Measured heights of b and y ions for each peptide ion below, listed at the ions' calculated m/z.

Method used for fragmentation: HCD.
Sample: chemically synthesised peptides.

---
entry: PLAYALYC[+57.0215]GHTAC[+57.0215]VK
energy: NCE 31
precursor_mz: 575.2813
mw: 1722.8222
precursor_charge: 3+
mz: [136.075, 147.113, 211.144, 246.181, 282.181, 358.181, 406.212, 466.707, 477.249, 516.282, 548.239, 578.297, 604.781, 624.298, 629.366, 640.300, 715.356, 721.831, 757.350, 772.377, 813.892, 932.408, 1095.471, 1208.555]
intensity: [100, 46, 88, 7, 45, 9, 10, 16, 16, 17, 44, 27, 30, 8, 12, 28, 16, 53, 91, 41, 30, 45, 37, 15]
ion: ["Y immonium", "y1", "b2", "y2", "b3", "y6^2+", "y3", "y8^2+", "y4", "b5", "y9^2+", "y5", "y10^2+", "b11^2+", "b6", "y11^2+", "y6", "y12^2+", "y13^2+", "y7", "y14^2+", "y8", "y9", "y10"]

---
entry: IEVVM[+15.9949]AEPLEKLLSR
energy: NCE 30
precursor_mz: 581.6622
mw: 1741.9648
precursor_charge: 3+
mz: [175.119, 243.134, 262.151, 308.711, 342.202, 375.235, 441.271, 478.300, 488.319, 542.822, 578.340, 588.306, 616.414, 651.858, 701.392, 745.457, 750.926, 788.386, 815.448, 858.541, 955.594, 1084.636, 1155.673, 1302.709]
intensity: [5, 100, 8, 1, 24, 5, 1, 37, 8, 5, 27, 2, 9, 74, 65, 5, 67, 2, 35, 1, 57, 8, 15, 3]
ion: ["y1", "b2", "y2", "y5^2+", "b3", "y3", "b4", "y8^2+", "y4", "y9^2+", "y10^2+", "b5", "y5", "y11^2+", "y12^2+", "y6", "y13^2+", "b7", "y14^2+", "y7", "y8", "y9", "y10", "y11"]

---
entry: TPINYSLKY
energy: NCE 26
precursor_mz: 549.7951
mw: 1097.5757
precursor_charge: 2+
mz: [182.081, 199.108, 310.176, 312.192, 423.260, 426.235, 450.745, 459.258, 499.271, 510.292, 589.298, 673.356, 676.330, 787.398, 789.414, 900.483, 917.509, 997.535]
intensity: [22, 17, 22, 11, 4, 8, 8, 8, 100, 10, 9, 13, 9, 35, 20, 28, 9, 10]
ion: ["y1", "b2", "y2", "b3", "y3", "b4", "y7^2+", "b8^2+", "y8^2+", "y4", "b5", "y5", "b6", "y6", "b7", "y7", "b8", "y8"]

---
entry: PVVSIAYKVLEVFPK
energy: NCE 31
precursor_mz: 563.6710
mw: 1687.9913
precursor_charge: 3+
mz: [147.113, 197.128, 244.166, 296.197, 383.229, 391.234, 429.758, 479.292, 480.300, 490.302, 496.313, 561.832, 567.350, 597.350, 619.345, 649.890, 653.892, 697.408, 730.413, 732.429, 746.942, 796.477, 831.497, 858.508, 957.577, 959.592, 1122.656, 1193.693, 1298.772, 1393.809]
intensity: [8, 52, 57, 13, 6, 15, 2, 8, 7, 9, 4, 4, 14, 12, 12, 2, 6, 40, 7, 30, 100, 36, 26, 3, 3, 8, 7, 4, 2, 2]
ion: ["y1", "b2", "y2", "b3", "b4", "y3", "b8^2+", "b9^2+", "y8^2+", "y4", "b5", "y9^2+", "b6", "y10^2+", "y5", "b12^2+", "y11^2+", "y12^2+", "b7", "y6", "y13^2+", "y14^2+", "y7", "b8", "b9", "y8", "y9", "y10", "b12", "y12"]

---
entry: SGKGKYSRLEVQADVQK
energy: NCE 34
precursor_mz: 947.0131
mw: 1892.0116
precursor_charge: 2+
mz: [147.113, 273.156, 275.171, 330.177, 374.240, 458.272, 489.267, 553.801, 560.304, 603.336, 667.365, 688.362, 702.883, 760.397, 809.931, 873.960, 874.986, 1106.595, 1205.664, 1272.691, 1333.722, 1404.759, 1519.786, 1618.855]
intensity: [15, 5, 27, 10, 28, 6, 10, 8, 11, 11, 18, 15, 19, 100, 37, 32, 6, 24, 13, 6, 12, 6, 57, 13]
ion: ["y1", "b3", "y2", "b4", "y3", "b5", "y4", "b10^2+", "y5", "b11^2+", "b12^2+", "y6", "b13^2+", "b14^2+", "b15^2+", "b16^2+", "y15^2+", "b10", "b11", "y11", "b12", "b13", "b14", "b15"]

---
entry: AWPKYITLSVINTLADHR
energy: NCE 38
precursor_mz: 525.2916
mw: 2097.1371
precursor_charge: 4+
mz: [175.119, 258.124, 312.178, 413.712, 470.254, 498.242, 611.326, 646.335, 712.374, 759.419, 826.417, 860.466, 939.501, 1125.601]
intensity: [24, 34, 100, 5, 7, 36, 30, 6, 29, 5, 49, 5, 28, 11]
ion: ["y1", "b2", "y2", "y7^2+", "y8^2+", "y4", "y5", "b5", "y6", "b6", "y7", "b7", "y8", "y10"]

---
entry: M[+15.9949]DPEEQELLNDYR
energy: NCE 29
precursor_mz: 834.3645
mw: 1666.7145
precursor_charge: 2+
mz: [175.119, 263.070, 338.182, 360.122, 453.209, 489.165, 567.252, 618.208, 680.336, 703.333, 746.266, 760.847, 793.420, 875.309, 922.463, 988.393, 1050.521, 1101.477, 1179.564, 1308.607, 1405.659, 1520.686]
intensity: [12, 38, 100, 8, 14, 11, 41, 9, 45, 57, 6, 1, 37, 7, 40, 4, 41, 2, 38, 16, 45, 2]
ion: ["y1", "b2", "y2", "b3", "y3", "b4", "y4", "b5", "y5", "y11^2+", "b6", "y12^2+", "y6", "b7", "y7", "b8", "y8", "b9", "y9", "y10", "y11", "y12"]